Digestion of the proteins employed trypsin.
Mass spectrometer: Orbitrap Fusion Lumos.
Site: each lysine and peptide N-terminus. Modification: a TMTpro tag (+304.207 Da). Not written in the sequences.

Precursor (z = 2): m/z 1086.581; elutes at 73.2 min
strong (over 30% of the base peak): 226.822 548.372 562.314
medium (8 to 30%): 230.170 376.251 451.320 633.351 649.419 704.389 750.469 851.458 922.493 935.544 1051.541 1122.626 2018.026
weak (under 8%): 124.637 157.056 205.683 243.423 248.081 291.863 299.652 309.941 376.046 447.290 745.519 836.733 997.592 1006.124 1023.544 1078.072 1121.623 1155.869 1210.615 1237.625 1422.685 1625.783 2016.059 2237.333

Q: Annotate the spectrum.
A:
mz,ion
451.320,y1
548.372,y2
649.419,y3
750.469,y4
935.544,y6
1121.623,y7
376.251,b1
447.290,b2
562.314,b3
633.351,b4
704.389,b5
851.458,b6
922.493,b7
1051.541,b8
1237.625,b9
1422.685,b11
1023.544,a8
1078.072,precursor-NH3++

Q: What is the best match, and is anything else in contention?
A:
#1 AADAAFAEWGQTTPK (confidence 99%)

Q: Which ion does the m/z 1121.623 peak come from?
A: Ion: y7. m/z: 1121.623. Corresponds to the last 7 residues (WGQTTPK), charge 1+.